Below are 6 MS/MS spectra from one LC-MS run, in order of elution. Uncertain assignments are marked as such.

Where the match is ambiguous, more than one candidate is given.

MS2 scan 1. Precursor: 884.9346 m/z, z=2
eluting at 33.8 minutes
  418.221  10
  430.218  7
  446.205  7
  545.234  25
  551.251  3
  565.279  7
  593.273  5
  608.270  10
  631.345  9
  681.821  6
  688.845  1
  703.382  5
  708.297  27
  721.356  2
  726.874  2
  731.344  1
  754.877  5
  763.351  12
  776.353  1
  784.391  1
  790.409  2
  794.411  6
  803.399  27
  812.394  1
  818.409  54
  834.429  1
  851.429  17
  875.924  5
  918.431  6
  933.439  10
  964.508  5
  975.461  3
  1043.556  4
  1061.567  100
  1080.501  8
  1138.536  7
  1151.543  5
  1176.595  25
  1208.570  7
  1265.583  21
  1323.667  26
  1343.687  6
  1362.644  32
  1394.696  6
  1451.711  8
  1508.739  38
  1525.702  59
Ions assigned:
  631.345 y_5
  794.411 y_6 +Y
  851.429 y_7 +G
  964.508 y_8 +L
  1061.567 y_9 +P
  1176.595 y_10 +D
  1323.667 y_11 +F
  1394.696 y_12 +A
  1451.711 y_13 +G
  1508.739 y_14 +G
  754.877 y_14++
  803.399 y_15++ +P
  446.205 b_5
  593.273 b_6 +F
  708.297 b_7 +D
  918.431 b_9 +PL
  975.461 b_10 +G
  1138.536 b_11 +Y
  1525.702 b_14 +SK(cam)D
  763.351 b_14++
  1043.556 y_9-H2O
  688.845 y_12-H2O++
  565.279 a_6
  875.924 p-H2O++
  545.234 internal PGGAFD
  551.251 internal YSK(cam)D
  703.382 internal PLGYSK(cam)
Suggested sequence: YPGGAFDPLGYSK(cam)DPK
Confidence: 70%

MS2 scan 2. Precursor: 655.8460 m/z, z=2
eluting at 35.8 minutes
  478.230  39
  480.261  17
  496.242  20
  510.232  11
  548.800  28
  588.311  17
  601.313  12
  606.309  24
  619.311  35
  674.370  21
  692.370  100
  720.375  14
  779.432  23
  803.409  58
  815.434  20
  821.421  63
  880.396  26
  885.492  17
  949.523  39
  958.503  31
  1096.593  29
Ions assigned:
  692.370 y_5
  821.421 y_6 +E
  949.523 y_7 +K
  1096.593 y_8 +F
  548.800 y_8++
  606.309 y_9++ +D
  619.311 b_5
  815.434 b_7 +PV
  803.409 y_6-H2O
Suggested sequence: VDFKEPVW(ox)FK
Confidence: 60%
Alternative assignments: VDFKEP(ox)VWFK (15%)

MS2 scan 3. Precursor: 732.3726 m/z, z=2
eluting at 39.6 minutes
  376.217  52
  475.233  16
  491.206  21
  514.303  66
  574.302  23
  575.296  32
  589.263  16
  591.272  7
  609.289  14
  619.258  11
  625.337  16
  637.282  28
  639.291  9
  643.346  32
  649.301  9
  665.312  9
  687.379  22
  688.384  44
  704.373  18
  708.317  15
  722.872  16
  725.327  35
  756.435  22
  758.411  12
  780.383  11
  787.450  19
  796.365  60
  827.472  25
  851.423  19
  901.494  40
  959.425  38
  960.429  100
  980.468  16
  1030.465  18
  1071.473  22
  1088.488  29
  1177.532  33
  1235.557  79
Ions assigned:
  514.303 y_4
  643.346 y_5 +E
  756.435 y_6 +I
  827.472 y_7 +A
  980.468 y_8 +E(al)
  637.282 b_5
  708.317 b_6 +A
  625.337 y_5-H2O
  1030.465 b_9-NH3
  609.289 a_5
Suggested sequence: QELLEAIEPLER plus an aluminium ion in place of three protons (+23.958 Da), site not determined
Confidence: 40%

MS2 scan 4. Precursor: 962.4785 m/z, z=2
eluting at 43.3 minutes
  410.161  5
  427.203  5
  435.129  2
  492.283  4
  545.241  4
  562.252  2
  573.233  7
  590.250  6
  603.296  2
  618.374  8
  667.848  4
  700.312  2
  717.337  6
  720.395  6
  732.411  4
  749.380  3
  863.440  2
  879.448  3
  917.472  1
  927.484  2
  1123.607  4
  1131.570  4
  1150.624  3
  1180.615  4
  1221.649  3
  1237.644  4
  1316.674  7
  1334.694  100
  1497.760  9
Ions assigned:
  732.411 y_7
  1123.607 y_10 +PFF
  1180.615 y_11 +G
  1237.644 y_12 +G
  1334.694 y_13 +P
  667.848 y_13++
  1497.760 y_14 +Y
  749.380 y_14++
  590.250 b_6
  410.161 b_5-NH3
  573.233 b_6-NH3
  603.296 internal PFFNP
Suggested sequence: SGNPAYPGGPFFNPLGFGK
Confidence: 90%
Modifications: none; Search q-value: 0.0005

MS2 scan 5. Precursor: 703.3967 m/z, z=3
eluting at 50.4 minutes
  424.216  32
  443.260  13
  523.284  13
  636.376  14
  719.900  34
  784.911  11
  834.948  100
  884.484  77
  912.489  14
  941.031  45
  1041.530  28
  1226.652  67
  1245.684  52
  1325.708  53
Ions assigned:
  424.216 y_3 +YNK
  523.284 y_4 +V
  636.376 y_5 +L
  912.489 y_7 +FE
  1041.530 y_8 +E
  1226.652 y_9 +K(cam)
  1325.708 y_10 +V
  719.900 y_11++ +I
  834.948 y_13++ +TE
  884.484 y_14++ +V
  941.031 y_15++ +I
Suggested sequence: INIVTEIVK(cam)EFELVYNK
Confidence: 75%

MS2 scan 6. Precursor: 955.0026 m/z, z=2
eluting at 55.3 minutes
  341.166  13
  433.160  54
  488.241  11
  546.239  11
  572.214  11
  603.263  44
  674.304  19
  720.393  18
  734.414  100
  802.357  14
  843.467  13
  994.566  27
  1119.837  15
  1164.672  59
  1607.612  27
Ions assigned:
  734.414 y_6
  994.566 y_8 +FI
  1164.672 y_10 +GI
  433.160 b_3 +(fo)-WAM(ox)
  546.239 b_4 +L
  603.263 b_5 +G
  674.304 b_6 +A
  802.357 b_8 +AG
Suggested sequence: (fo)-WAM(ox)LGAAGIFIPEFLTK
Confidence: 70%
Alternative assignments: (fo)-W(ox)AMLGAAGIFIPEFLTK (20%)

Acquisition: Sample: Arabidopsis thaliana. The sample: strain: Col-0; time: 2.5 weeks growth; medium: soil, 16 hour photoperiod. Proteolysis: trypsin. Measured on Q Exactive.